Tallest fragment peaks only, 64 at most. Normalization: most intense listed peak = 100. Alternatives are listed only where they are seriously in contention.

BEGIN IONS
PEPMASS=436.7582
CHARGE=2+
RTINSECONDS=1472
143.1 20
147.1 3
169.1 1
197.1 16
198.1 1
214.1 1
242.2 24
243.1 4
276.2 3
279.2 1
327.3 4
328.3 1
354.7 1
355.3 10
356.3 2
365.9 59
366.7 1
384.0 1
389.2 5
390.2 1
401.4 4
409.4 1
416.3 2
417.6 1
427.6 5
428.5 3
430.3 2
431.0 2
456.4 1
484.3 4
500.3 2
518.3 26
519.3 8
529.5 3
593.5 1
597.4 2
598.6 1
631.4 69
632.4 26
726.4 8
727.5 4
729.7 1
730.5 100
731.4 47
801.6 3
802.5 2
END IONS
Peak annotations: 147.1 y1 +K | 276.2 y2 +E | 389.2 y3 +I | 518.3 y4 +E | 631.4 y5 +L | 730.5 y6 +V | 365.9 y6^2 | 801.6 y7 +A | 401.4 y7^2 | 143.1 b2 +AA | 242.2 b3 +V | 355.3 b4 +L | 484.3 b5 +E | 597.4 b6 +I | 726.4 b7 +E | 327.3 a4 | 356.3 b4+i | 390.2 y3+i | 519.3 y4+i | 598.6 b6+i | 632.4 y5+i | 727.5 b7+i | 731.4 y6+i | 802.5 y7+i
Proposed sequence: AAVLEIEK (almost certain, 99%)
Molecular formula: C39H69N9O13
Explained intensity: 89%

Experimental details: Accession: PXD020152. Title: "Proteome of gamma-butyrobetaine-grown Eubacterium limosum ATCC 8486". The sample analysed here came from Eubacterium limosum. Digestion enzyme: trypsin. The peptides were measured on Orbitrap Fusion. MS2 resolution: low (0.5 m/z tolerance).